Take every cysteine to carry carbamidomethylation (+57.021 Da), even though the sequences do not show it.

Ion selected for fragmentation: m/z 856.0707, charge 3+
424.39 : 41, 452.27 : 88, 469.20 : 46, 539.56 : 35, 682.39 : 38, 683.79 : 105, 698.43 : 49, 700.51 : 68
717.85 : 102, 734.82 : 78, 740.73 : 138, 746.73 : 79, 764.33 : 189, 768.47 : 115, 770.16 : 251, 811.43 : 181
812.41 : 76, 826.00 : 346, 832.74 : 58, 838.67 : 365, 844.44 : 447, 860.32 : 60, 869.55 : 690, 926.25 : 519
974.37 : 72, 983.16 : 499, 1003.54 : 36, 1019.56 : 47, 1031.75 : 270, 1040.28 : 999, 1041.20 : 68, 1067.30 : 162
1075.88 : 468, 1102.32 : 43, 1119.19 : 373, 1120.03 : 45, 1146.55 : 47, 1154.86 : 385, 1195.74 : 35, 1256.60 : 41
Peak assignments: 1019.56 = y8; 717.85 = y12 2+; 768.47 = y13 2+ +T; 826.00 = y14 2+ +D; 869.55 = y15 2+ +S; 926.25 = y16 2+ +L; 983.16 = y17 2+ +N; 1040.28 = y18 2+ +N; 1075.88 = y19 2+ +A; 1119.19 = y20 2+ +S; 1154.86 = y21 2+ +A; 770.16 = y21 3+; 838.67 = b16 2+; 811.43 = b8-H2O; 740.73 = y20-H2O 3+ or y20-NH3 3+
Suggested sequence: EEASANNLSDTSQEAQEIQEAK[Label:13C(6)15N(2)]R[Label:13C(6)15N(4)]
Probability: 99%
Precursor error: -0.3 ppm
Cleavages seen: 12 of 22
Protein: Uncharacterized protein (NWMN_1631, A0A0H3KH29)
Position in protein: 109-131
Organism: Staphylococcus aureus
Residues the ladder does not order: S12-A15, E17-R23

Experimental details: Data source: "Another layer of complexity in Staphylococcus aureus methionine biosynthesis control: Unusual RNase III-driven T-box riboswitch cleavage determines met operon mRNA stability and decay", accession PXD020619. The sample was obtained from Staphylococcus aureus subsp. aureus str. Newman. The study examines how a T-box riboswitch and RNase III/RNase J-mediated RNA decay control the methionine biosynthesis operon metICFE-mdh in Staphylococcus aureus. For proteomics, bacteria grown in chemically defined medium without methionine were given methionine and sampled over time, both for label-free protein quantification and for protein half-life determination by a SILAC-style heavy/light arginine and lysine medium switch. The digesting enzyme was trypsin. MS2 resolution: low (0.5 m/z tolerance).